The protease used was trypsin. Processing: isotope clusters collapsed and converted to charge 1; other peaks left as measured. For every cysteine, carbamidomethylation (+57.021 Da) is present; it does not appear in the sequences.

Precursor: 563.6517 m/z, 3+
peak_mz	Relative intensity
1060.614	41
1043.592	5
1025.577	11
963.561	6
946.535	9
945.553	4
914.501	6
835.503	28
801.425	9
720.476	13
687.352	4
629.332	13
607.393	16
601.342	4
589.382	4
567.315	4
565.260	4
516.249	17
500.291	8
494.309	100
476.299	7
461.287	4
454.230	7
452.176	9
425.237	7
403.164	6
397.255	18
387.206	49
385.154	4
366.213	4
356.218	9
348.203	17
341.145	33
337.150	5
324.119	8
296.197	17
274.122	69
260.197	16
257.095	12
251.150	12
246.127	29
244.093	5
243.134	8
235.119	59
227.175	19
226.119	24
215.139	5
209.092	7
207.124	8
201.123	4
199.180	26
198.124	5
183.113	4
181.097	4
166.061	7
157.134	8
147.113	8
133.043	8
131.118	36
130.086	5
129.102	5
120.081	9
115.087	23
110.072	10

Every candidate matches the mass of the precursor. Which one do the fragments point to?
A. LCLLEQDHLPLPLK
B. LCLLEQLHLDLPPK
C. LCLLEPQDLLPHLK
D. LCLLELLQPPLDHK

Choose C, LCLLEPQDLLPHLK.

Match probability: 0.99
Fragment assignments: [(494.309, "y4"), (274.122, "b2"), (235.119, "internal PH"), (387.206, "b3"), (1060.614, "y9"), (341.145, "internal PQD"), (246.127, "a2"), (835.503, "y7"), (199.180, "internal LL-CO"), (226.119, "internal PQ"), (227.175, "internal LL"), (397.255, "y3"), (348.203, "internal LPH"), (516.249, "internal CLLE"), (607.393, "y5"), (260.197, "y2"), (720.476, "y6"), (629.332, "b5"), (251.150, "internal HL"), (110.072, "Imm-H"), (946.535, "y8-NH3"), (356.218, "internal LLE"), (207.124, "internal PH-CO"), (147.113, "y1"), (133.043, "Imm-C(cam)"), (500.291, "b4"), (243.134, "internal LE"), (476.299, "y4-H2O"), (454.230, "internal PQDL"), (963.561, "y8"), (129.102, "y1-H2O"), (130.086, "y1-NH3"), (198.124, "internal PQ-CO"), (215.139, "internal LE-CO"), (244.093, "internal QD"), (1043.592, "y9-NH3"), (567.315, "internal PQDLL"), (945.553, "y8-H2O"), (461.287, "internal LLPH")]